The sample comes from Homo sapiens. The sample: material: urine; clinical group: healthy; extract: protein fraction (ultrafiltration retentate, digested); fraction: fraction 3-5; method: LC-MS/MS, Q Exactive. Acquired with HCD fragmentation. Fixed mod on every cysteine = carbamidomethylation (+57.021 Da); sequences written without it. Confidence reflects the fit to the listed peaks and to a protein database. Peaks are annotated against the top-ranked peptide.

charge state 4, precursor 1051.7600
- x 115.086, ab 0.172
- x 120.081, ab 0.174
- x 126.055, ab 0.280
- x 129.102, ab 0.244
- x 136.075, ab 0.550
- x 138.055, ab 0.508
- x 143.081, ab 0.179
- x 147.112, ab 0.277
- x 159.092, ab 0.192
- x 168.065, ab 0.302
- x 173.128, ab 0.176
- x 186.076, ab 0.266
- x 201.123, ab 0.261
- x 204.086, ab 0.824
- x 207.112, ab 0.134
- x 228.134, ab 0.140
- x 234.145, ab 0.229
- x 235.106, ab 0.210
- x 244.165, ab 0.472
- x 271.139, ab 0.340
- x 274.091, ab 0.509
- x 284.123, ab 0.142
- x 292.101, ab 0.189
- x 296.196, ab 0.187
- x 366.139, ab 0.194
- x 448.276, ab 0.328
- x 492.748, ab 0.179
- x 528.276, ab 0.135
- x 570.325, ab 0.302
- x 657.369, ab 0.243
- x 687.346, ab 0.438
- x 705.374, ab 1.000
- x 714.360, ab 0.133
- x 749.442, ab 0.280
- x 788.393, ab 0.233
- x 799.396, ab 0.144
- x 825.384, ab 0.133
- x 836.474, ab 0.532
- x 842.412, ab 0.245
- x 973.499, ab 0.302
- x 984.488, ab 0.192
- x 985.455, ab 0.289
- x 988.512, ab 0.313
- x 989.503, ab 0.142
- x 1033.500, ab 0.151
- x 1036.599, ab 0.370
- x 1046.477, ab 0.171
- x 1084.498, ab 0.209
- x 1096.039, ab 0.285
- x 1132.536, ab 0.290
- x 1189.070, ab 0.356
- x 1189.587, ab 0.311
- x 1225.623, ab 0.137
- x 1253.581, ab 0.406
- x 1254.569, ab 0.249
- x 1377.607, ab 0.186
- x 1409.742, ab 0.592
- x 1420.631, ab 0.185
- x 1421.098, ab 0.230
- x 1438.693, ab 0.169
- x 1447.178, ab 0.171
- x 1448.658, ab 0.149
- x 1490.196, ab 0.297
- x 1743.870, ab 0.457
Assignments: 147.112: y1 +K; 234.145: y2 +S; 448.276: y4 +TL; 749.442: y7 +STL; 836.474: y8 +S; 1036.599: y10 +SL; 1096.039: y20(2+); 1189.070: y22(2+) +SV; 1490.196: y28(2+); 143.081: b1 +(carb)-V; 271.139: b2 +Q; 799.396: b6; 984.488: b8 +NA; 492.748: b8(2+); 1225.623: b10 +LQ; 129.102: y1-H2O; 115.086: a1; 136.075: imm. Y; 159.092: imm. W
Peptide matches:
* (carb)-VQWKVDNALQSGNSQESVTEQDSKDSTYSLSSTLTLSK - 0.90
Modified residues: carbamylation on the N-terminus
Molecular formula: C176H283N49O70
Monoisotopic mass: 4203.0091 Da
Error: +0.4 ppm
Share of listed intensity explained: 29%
Observed mass: 4203.011 Da
Residues the ladder does not order: W3-D6, N7-A8, L9-Q10, S11-E16, S17-V18, T19-Y28, S29-L30, S32-L34, T35-L36